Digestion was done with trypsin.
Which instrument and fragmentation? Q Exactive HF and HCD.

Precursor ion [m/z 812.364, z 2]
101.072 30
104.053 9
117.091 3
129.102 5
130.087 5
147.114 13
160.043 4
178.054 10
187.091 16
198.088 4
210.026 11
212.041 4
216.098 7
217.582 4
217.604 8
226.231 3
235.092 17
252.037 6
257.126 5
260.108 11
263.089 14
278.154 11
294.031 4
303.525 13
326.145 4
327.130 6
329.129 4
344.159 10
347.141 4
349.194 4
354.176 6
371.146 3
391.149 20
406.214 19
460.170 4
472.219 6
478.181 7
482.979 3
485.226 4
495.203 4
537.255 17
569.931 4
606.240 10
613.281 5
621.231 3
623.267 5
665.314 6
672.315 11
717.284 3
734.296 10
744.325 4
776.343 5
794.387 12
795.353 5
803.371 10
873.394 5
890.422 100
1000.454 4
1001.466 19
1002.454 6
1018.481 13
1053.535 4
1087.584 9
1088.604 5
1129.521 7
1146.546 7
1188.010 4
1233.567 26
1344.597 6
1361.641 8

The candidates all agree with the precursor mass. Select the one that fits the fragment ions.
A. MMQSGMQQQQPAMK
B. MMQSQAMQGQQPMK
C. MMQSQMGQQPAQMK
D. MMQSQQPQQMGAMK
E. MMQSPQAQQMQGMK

Select D (MMQSQQPQQMGAMK). b and y ion matches: 9 for A, 10 for B, 11 for C, 16 for D and 8 for E.

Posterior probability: 0.99
Peak assignments: [(101.072, "immonium Q"), (104.053, "immonium M"), (129.102, "y1-H2O"), (130.087, "y1-NH3"), (147.114, "y1"), (198.088, "internal QS-H2O"), (216.098, "internal QS"), (235.092, "a2"), (257.126, "internal QQ"), (260.108, "internal MQ"), (263.089, "b2"), (278.154, "y2"), (326.145, "internal QSQ-H2O"), (329.129, "internal MQS-H2O"), (344.159, "internal QSQ"), (347.141, "internal MQS"), (349.194, "y3"), (354.176, "internal QQP"), (391.149, "b3"), (406.214, "y4"), (460.170, "b4-H2O"), (472.219, "internal QSQQ"), (478.181, "b4"), (537.255, "y5"), (606.240, "b5"), (613.281, "internal PQQMGA"), (665.314, "y6"), (672.315, "y12-H2O²⁺"), (734.296, "b6"), (776.343, "y7-NH3"), (873.394, "y8-NH3"), (890.422, "y8"), (1001.466, "y9-NH3"), (1018.481, "y9"), (1129.521, "y10-NH3"), (1146.546, "y10"), (1233.567, "y11"), (1361.641, "y12")]